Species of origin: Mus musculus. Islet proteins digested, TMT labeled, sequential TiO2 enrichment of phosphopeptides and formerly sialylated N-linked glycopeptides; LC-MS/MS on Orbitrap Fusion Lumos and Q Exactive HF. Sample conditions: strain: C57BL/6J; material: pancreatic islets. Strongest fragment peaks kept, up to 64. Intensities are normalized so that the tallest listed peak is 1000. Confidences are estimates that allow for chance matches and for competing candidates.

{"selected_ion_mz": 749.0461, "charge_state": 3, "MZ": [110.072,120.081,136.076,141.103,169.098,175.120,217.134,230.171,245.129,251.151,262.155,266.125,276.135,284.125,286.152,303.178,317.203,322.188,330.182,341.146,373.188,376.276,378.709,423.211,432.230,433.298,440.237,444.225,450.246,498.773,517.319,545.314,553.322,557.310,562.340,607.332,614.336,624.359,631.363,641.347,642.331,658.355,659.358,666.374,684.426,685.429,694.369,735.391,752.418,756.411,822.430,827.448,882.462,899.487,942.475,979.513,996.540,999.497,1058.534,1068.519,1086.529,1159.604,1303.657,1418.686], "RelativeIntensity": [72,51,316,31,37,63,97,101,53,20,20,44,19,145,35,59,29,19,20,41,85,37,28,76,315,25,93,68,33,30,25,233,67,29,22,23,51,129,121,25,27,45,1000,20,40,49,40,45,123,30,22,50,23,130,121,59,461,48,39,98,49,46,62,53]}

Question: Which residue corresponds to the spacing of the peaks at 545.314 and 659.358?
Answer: It works out to 114.044, which fits asparagine (N) (residue mass 114.043).

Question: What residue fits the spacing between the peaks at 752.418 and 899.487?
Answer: Spacing 147.069 -> phenylalanine (F), residue mass 147.068.

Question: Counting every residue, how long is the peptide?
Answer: Number of residues: 18.

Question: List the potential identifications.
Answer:
1) [TMT6plex]-SDLNPAN[Deamidated]GSYPFQALHQR | secure

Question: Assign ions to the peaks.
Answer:
H immonium 110.07
F immonium 120.08
Y immonium 136.08
internal PA-28 141.10
internal PA 169.10
y1 175.12
internal PF-28 217.13
cleaved tag 230.17
internal PF 245.13
internal LH 251.15
internal HQ 266.13
internal FQ 276.14
internal PAN[Deamidated] 284.13
y2-17 286.15
y2 303.18
b1 317.20
internal ALH 322.19
internal PAN[Deamidated]G 341.15
internal PFQ 373.19
y3-17 423.21
b2 432.23
y3 440.24
internal PFQA 444.23
y7^2+ 450.25
y8^2+ 498.77
a3 517.32
b3 545.31
y4 553.32
internal PFQAL 557.31
y5-17 607.33
y5 624.36
a4 631.36
b4-18 641.35
b4-17 642.33
b4 659.36
internal PFQALH 694.37
y6-17 735.39
y6 752.42
b5 756.41
b6 827.45
y7-17 882.46
y7 899.49
b7 942.48
y8-17 979.51
y8 996.54
b8 999.50
a9 1058.53
b9-18 1068.52
b9 1086.53
y9 1159.60
y11 1303.66
y12 1418.69

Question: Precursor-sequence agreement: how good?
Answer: The theoretical m/z is 749.0448, which gives an error of +1.7 ppm.

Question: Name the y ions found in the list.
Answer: y1, y2, y3, y4, y5, y6, y7, y8, y9, y11 and y12.

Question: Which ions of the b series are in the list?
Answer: b1, b2, b3, b4, b5, b6, b7, b8 and b9.